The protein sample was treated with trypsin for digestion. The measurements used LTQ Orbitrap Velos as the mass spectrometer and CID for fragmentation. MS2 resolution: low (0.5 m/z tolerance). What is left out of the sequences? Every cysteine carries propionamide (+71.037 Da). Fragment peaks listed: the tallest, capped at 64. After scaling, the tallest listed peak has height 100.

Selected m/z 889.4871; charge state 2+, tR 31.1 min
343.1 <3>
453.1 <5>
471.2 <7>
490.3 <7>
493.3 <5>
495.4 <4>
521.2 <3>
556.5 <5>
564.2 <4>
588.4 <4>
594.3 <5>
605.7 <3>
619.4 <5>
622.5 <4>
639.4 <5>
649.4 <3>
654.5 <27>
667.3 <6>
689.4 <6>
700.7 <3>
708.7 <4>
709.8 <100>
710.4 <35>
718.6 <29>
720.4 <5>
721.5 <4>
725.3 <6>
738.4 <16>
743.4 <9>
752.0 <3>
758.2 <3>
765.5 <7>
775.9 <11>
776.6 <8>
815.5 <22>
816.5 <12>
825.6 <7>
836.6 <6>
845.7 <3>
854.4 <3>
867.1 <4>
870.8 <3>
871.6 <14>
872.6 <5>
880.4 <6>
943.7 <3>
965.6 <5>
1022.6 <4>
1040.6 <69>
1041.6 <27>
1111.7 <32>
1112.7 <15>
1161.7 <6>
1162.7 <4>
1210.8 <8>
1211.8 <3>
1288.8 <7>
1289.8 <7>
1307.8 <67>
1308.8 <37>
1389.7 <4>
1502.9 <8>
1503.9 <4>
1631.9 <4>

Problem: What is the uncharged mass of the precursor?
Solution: 1776.960 Da, i.e. (m/z − 1.00728) × 2.

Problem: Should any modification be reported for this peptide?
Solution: None.

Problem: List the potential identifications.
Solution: AGVDQPVAPKPVETIEK
Est. probability: 99%

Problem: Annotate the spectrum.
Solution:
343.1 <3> b4
453.1 <5> none
471.2 <7> b5
490.3 <7> y4
493.3 <5> none
495.4 <4> none
521.2 <3> none
556.5 <5> y10^2+
564.2 <4> none
588.4 <4> none
594.3 <5> none
605.7 <3> none
619.4 <5> y5
622.5 <4> none
639.4 <5> a7
649.4 <3> b7-H2O
654.5 <27> y12^2+
667.3 <6> b7
689.4 <6> none
700.7 <3> none
708.7 <4> none
709.8 <100> none
710.4 <35> a8
718.6 <29> y13^2+ or y6
720.4 <5> b8-H2O
721.5 <4> none
725.3 <6> none
738.4 <16> b8
743.4 <9> b15-NH3^2+ or b15-H2O^2+
752.0 <3> none
758.2 <3> none
765.5 <7> none
775.9 <11> y14^2+
776.6 <8> none
815.5 <22> y7
816.5 <12> y7 13C
825.6 <7> y15^2+
836.6 <6> none
845.7 <3> none
854.4 <3> none
867.1 <4> none
870.8 <3> none
871.6 <14> none
872.6 <5> none
880.4 <6> none
943.7 <3> y8
965.6 <5> none
1022.6 <4> y9-H2O
1040.6 <69> y9
1041.6 <27> y9 13C
1111.7 <32> y10
1112.7 <15> y10 13C
1161.7 <6> none
1162.7 <4> none
1210.8 <8> y11
1211.8 <3> y11 13C
1288.8 <7> b13
1289.8 <7> none
1307.8 <67> y12
1308.8 <37> y12 13C
1389.7 <4> b14
1502.9 <8> b15
1503.9 <4> b15 13C
1631.9 <4> none

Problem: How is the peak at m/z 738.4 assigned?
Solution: The annotation at m/z 738.4 is b8, which stands for the first 8 residues (AGVDQPVA), charge 1+.

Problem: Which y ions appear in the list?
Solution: y4, y5, y7, y8, y9, y10, y11, y12, y14 and y15.

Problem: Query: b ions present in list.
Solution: b4, b5, b7, b8, b13, b14 and b15.